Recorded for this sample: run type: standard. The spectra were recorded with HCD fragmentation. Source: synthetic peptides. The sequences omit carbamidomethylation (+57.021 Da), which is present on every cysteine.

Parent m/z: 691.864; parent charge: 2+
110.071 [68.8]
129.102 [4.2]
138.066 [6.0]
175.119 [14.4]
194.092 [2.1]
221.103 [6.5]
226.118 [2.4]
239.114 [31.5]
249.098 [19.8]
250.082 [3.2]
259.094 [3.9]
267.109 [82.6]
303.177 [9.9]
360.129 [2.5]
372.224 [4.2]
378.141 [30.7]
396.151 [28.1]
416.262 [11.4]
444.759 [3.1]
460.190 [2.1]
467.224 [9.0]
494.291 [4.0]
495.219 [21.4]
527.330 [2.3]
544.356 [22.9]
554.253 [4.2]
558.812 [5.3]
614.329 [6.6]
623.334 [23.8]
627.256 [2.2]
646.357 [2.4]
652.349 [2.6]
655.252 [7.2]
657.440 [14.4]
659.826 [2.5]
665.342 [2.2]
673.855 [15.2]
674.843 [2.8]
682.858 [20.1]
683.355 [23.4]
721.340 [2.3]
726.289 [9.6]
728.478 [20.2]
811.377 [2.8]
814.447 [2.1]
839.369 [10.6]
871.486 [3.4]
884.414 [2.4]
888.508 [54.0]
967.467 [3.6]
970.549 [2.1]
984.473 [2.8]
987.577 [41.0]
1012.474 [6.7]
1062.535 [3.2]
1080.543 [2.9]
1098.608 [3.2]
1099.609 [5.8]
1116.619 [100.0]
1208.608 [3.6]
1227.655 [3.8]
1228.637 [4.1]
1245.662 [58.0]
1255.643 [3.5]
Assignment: HEEVCAIKIQR
Match probability: 99%
Other candidates: n/a
Modifications: only the fixed ones | Chemical formula: C58H99N19O18S | Calculated mass: 1381.7136 Da | Intensity explained: 90% | Measured neutral mass: 1381.713 Da
Fragment assignments:
110.071 H immonium
175.119 y1+
239.114 a2+
249.098 b2-H2O+
259.094 EE internal
267.109 b2+
303.177 y2+
378.141 b3-H2O+
396.151 b3+
416.262 y3+
444.759 y7++
467.224 a4+
494.291 y8++
495.219 b4+
527.330 y4-NH3+
544.356 y4+
558.812 y9++
614.329 y10-H2O++
623.334 y10++
627.256 a5+
655.252 b5+
657.440 y5+
682.858 precursor-H2O++
683.355 precursor-NH3++
726.289 b6+
728.478 y6+
811.377 a7+
839.369 b7+
871.486 y7-NH3+
888.508 y7+
967.467 b8+
970.549 y8-NH3+
987.577 y8+
1062.535 b9-H2O+
1080.543 b9+
1098.608 y9-H2O+
1116.619 y9+
1208.608 b10+
1227.655 y10-H2O+
1228.637 y10-NH3+
1245.662 y10+